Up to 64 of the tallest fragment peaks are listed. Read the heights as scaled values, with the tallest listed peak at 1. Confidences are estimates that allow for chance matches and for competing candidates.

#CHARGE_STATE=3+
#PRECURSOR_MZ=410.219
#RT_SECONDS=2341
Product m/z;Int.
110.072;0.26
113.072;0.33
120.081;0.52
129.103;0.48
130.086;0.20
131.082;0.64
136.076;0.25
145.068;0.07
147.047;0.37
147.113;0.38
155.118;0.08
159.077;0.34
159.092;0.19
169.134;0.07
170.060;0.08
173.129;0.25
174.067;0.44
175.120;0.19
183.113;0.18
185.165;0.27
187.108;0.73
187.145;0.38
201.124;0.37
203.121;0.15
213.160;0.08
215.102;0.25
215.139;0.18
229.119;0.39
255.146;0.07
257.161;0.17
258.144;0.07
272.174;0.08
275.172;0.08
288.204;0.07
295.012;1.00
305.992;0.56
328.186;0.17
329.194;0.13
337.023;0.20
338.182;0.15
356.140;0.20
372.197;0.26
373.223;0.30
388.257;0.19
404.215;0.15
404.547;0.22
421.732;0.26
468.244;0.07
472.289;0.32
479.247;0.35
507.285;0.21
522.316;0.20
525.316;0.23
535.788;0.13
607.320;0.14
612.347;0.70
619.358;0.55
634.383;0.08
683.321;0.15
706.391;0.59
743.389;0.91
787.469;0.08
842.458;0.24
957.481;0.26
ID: GTLDVMSHIQK
Reliability: firm
Mods: none; Elemental formula: C52H89N15O17S; Calculated mass: 1227.6282 Da; Backbone bonds with an ion: 9 of 10; Species: Homo sapiens; Neutral mass: 1227.635 Da; Residues the ladder does not order: G1-T2
Matched peaks:
  110.07 Imm-H
  129.10 y1-H2O
  130.09 y1-NH3
  131.08 a2
  147.11 y1
  159.08 b2
  257.16 y2-H2O
  258.14 y2-NH3
  275.17 y2
  328.19 internal-LDV
  338.18 internal-SHI
  356.14 internal-MSH
  372.20 y6++
  388.26 y3
  404.22 parent-H2O+++
  404.55 parent-H2O+++ M+1
  421.73 y7++
  468.24 b5-H2O
  479.25 y8++
  525.32 y4
  535.79 y9++
  612.35 y5
  743.39 y6
  842.46 y7
  957.48 y8

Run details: Biological source: Homo sapiens. Digest: trypsin. Fragmentation technique: HCD.